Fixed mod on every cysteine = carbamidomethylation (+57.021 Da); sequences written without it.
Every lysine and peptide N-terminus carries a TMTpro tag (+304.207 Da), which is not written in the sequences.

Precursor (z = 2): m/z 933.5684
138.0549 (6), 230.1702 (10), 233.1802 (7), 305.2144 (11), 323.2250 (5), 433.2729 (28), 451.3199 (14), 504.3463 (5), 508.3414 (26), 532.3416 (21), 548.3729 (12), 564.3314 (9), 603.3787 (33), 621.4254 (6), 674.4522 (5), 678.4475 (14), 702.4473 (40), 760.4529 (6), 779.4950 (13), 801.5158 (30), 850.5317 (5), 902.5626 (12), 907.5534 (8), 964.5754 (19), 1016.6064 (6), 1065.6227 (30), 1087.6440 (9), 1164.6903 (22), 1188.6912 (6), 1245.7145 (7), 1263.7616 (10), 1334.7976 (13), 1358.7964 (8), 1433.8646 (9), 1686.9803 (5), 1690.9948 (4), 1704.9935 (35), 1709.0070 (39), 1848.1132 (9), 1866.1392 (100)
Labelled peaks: [(451.3199, "y1+"), (508.3414, "y2+"), (621.4254, "y3+"), (678.4475, "y4+"), (779.4950, "y5+"), (850.5317, "y6+"), (907.5534, "y7+"), (964.5754, "y8+"), (1065.6227, "y9+"), (1164.6903, "y10+"), (1263.7616, "y11+"), (1334.7976, "y12+"), (1433.8646, "y13+"), (433.2729, "b1+"), (532.3416, "b2+"), (603.3787, "b3+"), (702.4473, "b4+"), (801.5158, "b5+"), (902.5626, "b6+"), (1016.6064, "b8+"), (1087.6440, "b9+"), (1188.6912, "b10+"), (1245.7145, "b11+"), (1358.7964, "b12+"), (504.3463, "a2+"), (674.4522, "a4+"), (1866.1392, "precursor+"), (305.2144, "tag ion")]
Call: QVAVVTGGATGIGK
Probability: 99%
Could also be: n/a
Error: -0.5 ppm
Explained intensity: 77%
Backbone bonds with an ion: 13 of 13
Protein: Peroxisomal trans-2-enoyl-CoA reductase (Pecr, Q9WVK3)
Protein's organism: Rattus norvegicus
Termini: one end was not made by the enzyme

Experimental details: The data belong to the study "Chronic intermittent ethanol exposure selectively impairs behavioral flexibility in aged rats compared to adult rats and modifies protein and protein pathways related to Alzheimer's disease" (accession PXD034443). The specimen is from Rattus norvegicus. Recorded for this sample: material: hippocampus; time: aged (70 weeks old at start); tmt mix: ethanol gavage and water gavage rats; fraction: 12. For digestion, trypsin was used. The data come from Q Exactive HF.